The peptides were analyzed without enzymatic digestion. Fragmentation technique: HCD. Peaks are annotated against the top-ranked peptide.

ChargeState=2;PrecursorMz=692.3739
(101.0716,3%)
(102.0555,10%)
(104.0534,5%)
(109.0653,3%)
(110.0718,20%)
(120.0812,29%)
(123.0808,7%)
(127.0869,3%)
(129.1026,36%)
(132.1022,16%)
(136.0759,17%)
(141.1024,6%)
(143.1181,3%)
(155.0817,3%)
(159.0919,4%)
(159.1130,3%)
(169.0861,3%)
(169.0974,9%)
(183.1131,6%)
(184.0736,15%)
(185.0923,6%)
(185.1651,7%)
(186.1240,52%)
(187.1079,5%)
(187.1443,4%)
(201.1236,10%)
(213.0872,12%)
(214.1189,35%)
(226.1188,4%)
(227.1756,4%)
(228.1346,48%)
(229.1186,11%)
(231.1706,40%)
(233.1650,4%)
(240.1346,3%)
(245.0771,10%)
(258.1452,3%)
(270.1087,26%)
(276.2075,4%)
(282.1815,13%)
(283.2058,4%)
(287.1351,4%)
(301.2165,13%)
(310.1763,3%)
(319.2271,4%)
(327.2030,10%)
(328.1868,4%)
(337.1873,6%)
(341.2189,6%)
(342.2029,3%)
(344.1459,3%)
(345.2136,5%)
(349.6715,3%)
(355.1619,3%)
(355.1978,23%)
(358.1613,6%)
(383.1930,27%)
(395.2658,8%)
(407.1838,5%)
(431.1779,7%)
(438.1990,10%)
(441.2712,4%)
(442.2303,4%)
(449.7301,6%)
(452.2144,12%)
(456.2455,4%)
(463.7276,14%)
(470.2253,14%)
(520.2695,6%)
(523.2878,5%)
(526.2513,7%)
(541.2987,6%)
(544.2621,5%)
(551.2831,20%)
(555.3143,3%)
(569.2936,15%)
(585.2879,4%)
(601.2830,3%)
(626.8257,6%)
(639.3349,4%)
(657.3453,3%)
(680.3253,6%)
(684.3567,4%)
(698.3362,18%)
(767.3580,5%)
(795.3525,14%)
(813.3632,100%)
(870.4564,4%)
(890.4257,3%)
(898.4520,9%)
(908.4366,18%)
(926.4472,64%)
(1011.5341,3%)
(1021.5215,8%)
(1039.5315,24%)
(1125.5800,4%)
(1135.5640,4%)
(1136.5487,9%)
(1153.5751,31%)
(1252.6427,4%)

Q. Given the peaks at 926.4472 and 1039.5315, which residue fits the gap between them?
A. That is a gap of 113.0843, so it matches leucine or isoleucine (L/I) (residue mass 113.0841).

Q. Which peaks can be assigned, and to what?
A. 132.10 = y1 | 231.17 = y2 | 345.21 = y3 | 213.09 = b2 | 270.11 = b3 | 383.19 = b4 | 470.23 = b5 | 569.29 = b6 | 698.34 = b7 | 813.36 = b8 | 926.45 = b9 | 1039.53 = b10 | 1153.58 = b11 | 1252.64 = b12 | 327.20 = y3-H2O | 328.19 = y3-NH3 | 441.27 = y4-NH3 | 452.21 = b5-H2O | 551.28 = b6-H2O | 680.33 = b7-H2O | 795.35 = b8-H2O | 908.44 = b9-H2O | 1021.52 = b10-H2O | 1135.56 = b11-H2O | 1136.55 = b11-NH3 | 185.09 = a2 | 355.20 = a4 | 442.23 = a5 | 541.30 = a6 | 898.45 = a9 | 1011.53 = a10 | 1125.58 = a11 | 159.11 = internal SV-CO | 169.10 = internal SV-H2O | 183.11 = internal LS-H2O | 186.12 = internal NV-CO | 187.11 = internal SV | 201.12 = internal LS | 214.12 = internal NV | 227.18 = internal IL | 228.13 = internal LN | 229.12 = internal VE | 240.13 = internal GLS-H2O | 245.08 = internal ED | 258.15 = internal GLS | 341.22 = internal ILN | 342.20 = internal DIL | 344.15 = internal VED | 358.16 = internal EDI | 431.18 = internal SVED | 456.25 = internal DILN | 102.06 = immonium E

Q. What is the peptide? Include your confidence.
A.
1. PDGLSVEDILNVL, near certain

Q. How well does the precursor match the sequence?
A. Error +2.8 ppm vs. calculated m/z 692.3719.

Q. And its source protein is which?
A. Secretogranin-2 (Scg2, Q03517), residues 430 to 442.

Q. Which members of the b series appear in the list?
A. b2, b3, b4, b5, b6, b7, b8, b9, b10, b11 and b12.